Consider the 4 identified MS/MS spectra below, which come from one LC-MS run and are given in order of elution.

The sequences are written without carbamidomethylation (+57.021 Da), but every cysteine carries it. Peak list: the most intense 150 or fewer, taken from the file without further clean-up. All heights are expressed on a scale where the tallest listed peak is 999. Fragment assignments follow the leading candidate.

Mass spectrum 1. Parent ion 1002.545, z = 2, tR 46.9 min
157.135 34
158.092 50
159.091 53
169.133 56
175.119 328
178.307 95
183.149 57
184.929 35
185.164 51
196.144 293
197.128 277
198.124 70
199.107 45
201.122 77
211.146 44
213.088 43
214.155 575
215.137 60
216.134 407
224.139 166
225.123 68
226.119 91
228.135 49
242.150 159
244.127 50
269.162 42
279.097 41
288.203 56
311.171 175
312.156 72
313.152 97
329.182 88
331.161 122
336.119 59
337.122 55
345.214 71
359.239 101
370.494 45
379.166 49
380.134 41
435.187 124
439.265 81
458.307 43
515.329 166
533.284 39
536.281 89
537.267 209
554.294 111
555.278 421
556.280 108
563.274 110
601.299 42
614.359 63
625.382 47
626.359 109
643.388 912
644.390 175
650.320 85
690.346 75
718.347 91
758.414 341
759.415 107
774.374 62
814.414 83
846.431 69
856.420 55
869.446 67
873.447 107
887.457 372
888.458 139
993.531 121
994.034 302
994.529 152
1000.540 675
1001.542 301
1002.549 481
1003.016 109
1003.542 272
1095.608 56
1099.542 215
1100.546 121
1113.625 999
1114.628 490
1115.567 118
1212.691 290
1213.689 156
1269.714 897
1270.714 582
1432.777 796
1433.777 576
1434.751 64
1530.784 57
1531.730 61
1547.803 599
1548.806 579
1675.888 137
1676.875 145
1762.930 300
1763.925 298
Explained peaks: y1+ +R (175.119) | y2+ +L (288.203) | y3+ +A (359.239) | y4+ +V (458.307) | y5+ +G (515.329) | y6+ +Q (643.388) | y7+ +D (758.414) | y8+ +E (887.457) | y9+ +L (1000.540) | y10+ +L (1113.625) | y11+ +V (1212.691) | y12+ +G (1269.714) | y13+ +Y (1432.777) | y14+ +D (1547.803) | y15+ +K (1675.888) | y16+ +S (1762.930) | b2+ +QI (242.150) | b3+ +S (329.182) | y1-NH3+ (158.092) | y6-NH3+ (626.359) | y8-H2O+ (869.446) | y10-H2O+ (1095.608) | y14-NH3+ (1530.784) | b2-H2O+ (224.139) | b2-NH3+ (225.123) | b3-H2O+ (311.171) | b3-NH3+ (312.156) | b4-H2O+ (439.265) | b5-H2O+ (554.294) | b5-NH3+ (555.278) | b6-NH3+ (718.347) | b7-H2O+ (774.374) | b8-H2O+ (873.447) | b15-H2O++ (814.414) | a2+ (214.155) | precursor-H2O++ (993.531) | precursor-NH3++ (994.034) | int(SK-H2O) (198.124) | int(IS) (201.122) | int(SK) (216.134) | int(GVA) (228.135) | int(KD) (244.127) | int(DY) (279.097) | int(SKD-H2O) (313.152) | int(SKD) (331.161) | int(DYG) (336.119) | int(DYGV) (435.187) | b5-NH3+ 13C (556.280) | y6+ 13C (644.390) | y7+ 13C (759.415) | y8+ 13C (888.458) | precursor-NH3++ 13C (994.529) | y9+ 13C (1001.542) | y10+ 13C (1114.628) | y11+ 13C (1213.689) | y12+ 13C (1270.714) | y13+ 13C (1433.777) | y14+ 13C (1548.806) | y16+ 13C (1763.925)
Rank 1: QISKDYGVLLEDQGVALR [confident]
Modifications: none
Chemical formula: C88H146N24O29

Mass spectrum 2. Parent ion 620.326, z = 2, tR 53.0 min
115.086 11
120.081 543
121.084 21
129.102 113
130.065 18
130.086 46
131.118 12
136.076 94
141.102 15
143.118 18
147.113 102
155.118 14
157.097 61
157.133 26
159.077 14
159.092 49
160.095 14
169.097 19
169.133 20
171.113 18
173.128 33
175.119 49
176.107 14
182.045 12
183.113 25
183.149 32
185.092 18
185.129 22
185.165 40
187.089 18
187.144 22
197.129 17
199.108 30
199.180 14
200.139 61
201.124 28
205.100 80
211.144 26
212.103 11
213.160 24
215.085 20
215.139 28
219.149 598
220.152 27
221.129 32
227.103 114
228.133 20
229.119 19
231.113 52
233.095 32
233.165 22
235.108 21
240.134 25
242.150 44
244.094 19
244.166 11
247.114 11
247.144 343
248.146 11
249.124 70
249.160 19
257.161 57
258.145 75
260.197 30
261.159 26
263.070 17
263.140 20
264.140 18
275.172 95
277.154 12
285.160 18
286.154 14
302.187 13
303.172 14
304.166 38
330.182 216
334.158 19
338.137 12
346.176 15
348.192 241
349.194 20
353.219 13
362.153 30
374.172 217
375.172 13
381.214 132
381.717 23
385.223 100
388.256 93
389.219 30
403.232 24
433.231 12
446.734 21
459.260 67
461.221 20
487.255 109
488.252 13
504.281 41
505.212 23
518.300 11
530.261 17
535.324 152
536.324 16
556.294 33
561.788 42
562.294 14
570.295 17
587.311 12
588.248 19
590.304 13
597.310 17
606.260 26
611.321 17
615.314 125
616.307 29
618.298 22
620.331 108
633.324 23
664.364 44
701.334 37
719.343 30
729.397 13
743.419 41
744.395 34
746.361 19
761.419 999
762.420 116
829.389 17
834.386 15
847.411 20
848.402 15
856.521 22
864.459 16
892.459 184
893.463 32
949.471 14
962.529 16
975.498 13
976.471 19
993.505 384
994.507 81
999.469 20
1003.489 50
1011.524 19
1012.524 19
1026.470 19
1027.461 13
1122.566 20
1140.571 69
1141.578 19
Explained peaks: y1+ +K (147.113) | y2+ +Q (275.172) | y3+ +L (388.256) | y4+ +F (535.324) | y5+ +E (664.364) | y6+ +P (761.419) | y6++ (381.214) | y7+ +M (892.459) | y7++ (446.734) | y8+ +T (993.505) | y9+ +F (1140.571) | b2+ +VF (247.144) | b3+ +T (348.192) | y1-H2O+ (129.102) | y1-NH3+ (130.086) | y2-H2O+ (257.161) | y2-NH3+ (258.145) | y4-NH3+ (518.300) | y6-NH3+ (744.395) | y8-H2O+ (975.498) | y8-H2O++ (488.252) | y9-H2O+ (1122.566) | y9-H2O++ (561.788) | b3-H2O+ (330.182) | b4-H2O+ (461.221) | b7-H2O+ (834.386) | a2+ (219.149) | precursor-H2O++ (611.321) | int(PE-CO) (199.108) | int(TM-CO) (205.100) | int(TM-H2O) (215.085) | int(FT-CO) (221.129) | int(PE) (227.103) | int(FT-H2O) (231.113) | int(TM) (233.095) | int(FL-CO) (233.165) | int(LQ) (242.150) | int(FT) (249.124) | int(FL) (261.159) | int(PEF) (374.172) | int(FLQ) (389.219) | int(PEFL) (487.255) | int(MPEF) (505.212) | int(PEFLQ) (615.314) | imm(F) (120.081) | imm(F) 13C (121.084) | a2+ 13C (220.152) | b2+ 13C (248.146) | b3+ 13C (349.194) | int(PEF) 13C (375.172) | y6++ 13C (381.717) | y4+ 13C (536.324) | y9-H2O++ 13C (562.294) | y6+ 13C (762.420) | y7+ 13C (893.463) | y8+ 13C (994.507) | y9+ 13C (1141.578)
Rank 1: VFTMPEFLQK [confident]
Modifications: none
Chemical formula: C59H90N12O15S

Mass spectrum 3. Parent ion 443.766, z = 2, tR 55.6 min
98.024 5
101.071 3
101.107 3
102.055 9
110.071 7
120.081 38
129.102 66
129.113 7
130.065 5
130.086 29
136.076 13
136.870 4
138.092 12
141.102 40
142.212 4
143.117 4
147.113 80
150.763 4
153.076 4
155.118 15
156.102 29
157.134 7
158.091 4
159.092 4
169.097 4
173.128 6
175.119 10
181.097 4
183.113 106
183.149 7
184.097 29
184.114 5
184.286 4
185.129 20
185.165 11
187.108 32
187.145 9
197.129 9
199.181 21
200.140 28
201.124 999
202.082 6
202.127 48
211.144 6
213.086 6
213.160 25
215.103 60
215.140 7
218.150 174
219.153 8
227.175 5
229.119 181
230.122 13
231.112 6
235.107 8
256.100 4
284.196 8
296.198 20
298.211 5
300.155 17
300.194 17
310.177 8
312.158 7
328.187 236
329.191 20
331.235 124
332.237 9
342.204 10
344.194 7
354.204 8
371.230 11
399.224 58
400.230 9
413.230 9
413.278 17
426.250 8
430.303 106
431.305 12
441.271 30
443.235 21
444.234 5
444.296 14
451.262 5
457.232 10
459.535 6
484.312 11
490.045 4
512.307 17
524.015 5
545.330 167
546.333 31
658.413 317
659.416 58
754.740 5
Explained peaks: y1+ +K (147.113) | y2+ +A (218.150) | y3+ +L (331.235) | y4+ +V (430.303) | y5+ +D (545.330) | y6+ +L (658.413) | b2+ +DL (229.119) | b3+ +L (342.204) | b4+ +D (457.232) | y1-H2O+ (129.102) | y1-NH3+ (130.086) | y2-H2O+ (200.140) | y4-NH3+ (413.278) | a2+ (201.124) | int(LA-CO) (157.134) | int(LA) (185.129) | int(VL-CO) (185.165) | int(DV-CO) (187.108) | int(LL-CO) (199.181) | int(VL) (213.160) | int(DV) (215.103) | int(LL) (227.175) | int(VLA) (284.196) | int(LDV) (328.187) | int(DVLA) (399.224) | int(LLDV) (441.271) | imm(K) (101.107) | a2+ 13C (202.127) | y2+ 13C (219.153) | b2+ 13C (230.122) | int(LDV) 13C (329.191) | y3+ 13C (332.237) | int(DVLA) 13C (400.230) | y4+ 13C (431.305) | y5+ 13C (546.333) | y6+ 13C (659.416)
Rank 1: DLLDVLAK [confident]
Modifications: none
Chemical formula: C40H71N9O13

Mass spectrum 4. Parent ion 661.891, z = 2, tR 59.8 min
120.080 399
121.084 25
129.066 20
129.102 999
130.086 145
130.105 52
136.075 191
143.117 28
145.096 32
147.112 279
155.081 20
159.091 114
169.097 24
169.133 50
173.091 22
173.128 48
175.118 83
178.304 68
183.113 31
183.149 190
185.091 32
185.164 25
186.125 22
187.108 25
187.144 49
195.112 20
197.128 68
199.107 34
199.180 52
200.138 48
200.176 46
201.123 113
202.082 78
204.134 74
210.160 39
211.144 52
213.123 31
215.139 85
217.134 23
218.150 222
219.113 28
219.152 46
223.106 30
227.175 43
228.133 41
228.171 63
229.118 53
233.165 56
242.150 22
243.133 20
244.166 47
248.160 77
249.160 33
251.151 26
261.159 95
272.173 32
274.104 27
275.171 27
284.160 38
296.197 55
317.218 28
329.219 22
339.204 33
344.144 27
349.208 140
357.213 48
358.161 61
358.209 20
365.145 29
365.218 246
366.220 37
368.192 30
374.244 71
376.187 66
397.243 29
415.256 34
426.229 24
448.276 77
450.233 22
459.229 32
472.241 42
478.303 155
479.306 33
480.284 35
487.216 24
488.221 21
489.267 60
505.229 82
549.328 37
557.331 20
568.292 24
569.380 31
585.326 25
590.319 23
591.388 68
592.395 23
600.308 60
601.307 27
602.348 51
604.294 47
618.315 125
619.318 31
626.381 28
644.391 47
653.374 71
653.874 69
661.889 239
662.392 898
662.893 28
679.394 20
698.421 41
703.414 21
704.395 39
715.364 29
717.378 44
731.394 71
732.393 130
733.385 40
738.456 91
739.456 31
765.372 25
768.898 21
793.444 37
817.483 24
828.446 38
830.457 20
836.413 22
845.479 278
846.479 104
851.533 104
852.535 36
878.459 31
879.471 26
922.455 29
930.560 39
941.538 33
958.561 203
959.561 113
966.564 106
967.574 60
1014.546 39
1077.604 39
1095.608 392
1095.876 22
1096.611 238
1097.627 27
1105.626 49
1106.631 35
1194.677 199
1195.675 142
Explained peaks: y1+ +K (147.112) | y2+ +A (218.150) | y3+ +F (365.218) | y4+ +L (478.303) | y5+ +L (591.388) | y5++ (296.197) | y6+ +F (738.456) | y7+ +L (851.533) | y8+ +D (966.564) | y9+ +E (1095.608) | y10+ +V (1194.677) | b2+ +KV (228.171) | b3+ +E (357.213) | b4+ +D (472.241) | b5+ +L (585.326) | b6+ +F (732.393) | b7+ +L (845.479) | b8+ +L (958.561) | b9+ +F (1105.626) | y1-H2O+ (129.102) | y1-NH3+ (130.086) | y2-H2O+ (200.138) | y2-NH3+ (201.123) | y9-H2O+ (1077.604) | b2-H2O+ (210.160) | b2-NH3+ (211.144) | b3-H2O+ (339.204) | b5-NH3+ (568.292) | b5-H2O++ (284.160) | b6-NH3+ (715.364) | b7-NH3+ (828.446) | b8-NH3+ (941.538) | a2+ (200.176) | a3+ (329.219) | a5+ (557.331) | a6+ (704.395) | a7+ (817.483) | a8+ (930.560) | precursor-NH3++ (653.374) | precursor++ (661.889) | int(LL-CO) (199.180) | int(FA) (219.113) | int(LL) (227.175) | int(VE) (229.118) | int(LF-CO) (233.165) | int(LF) (261.159) | int(VED) (344.144) | int(EDL) (358.161) | int(LFL) (374.244) | int(DLF) (376.187) | int(EDLF) (505.229) | imm(F) (120.080) | imm(F) 13C (121.084) | y1-H2O+ 13C (130.105) | y2+ 13C (219.152) | y3+ 13C (366.220) | y4+ 13C (479.306) | y5+ 13C (592.395) | precursor-NH3++ 13C (653.874) | y6+ 13C (739.456) | b7+ 13C (846.479) | y7+ 13C (852.535) | b8+ 13C (959.561) | y8+ 13C (967.574) | y9+ 13C (1096.611) | b9+ 13C (1106.631) | y10+ 13C (1195.675)
Rank 1: KVEDLFLLFAK [confident]
Modifications: none
Chemical formula: C65H103N13O16

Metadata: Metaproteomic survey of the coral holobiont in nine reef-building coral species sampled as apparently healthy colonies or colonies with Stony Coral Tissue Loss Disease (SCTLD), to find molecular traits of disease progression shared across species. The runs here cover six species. Recorded for this sample: organism: Meandrina meandrites; material: coral nubbin (tissue with skeleton). Protein digestion was performed with trypsin. What were the spectra measured on? Orbitrap Fusion Lumos.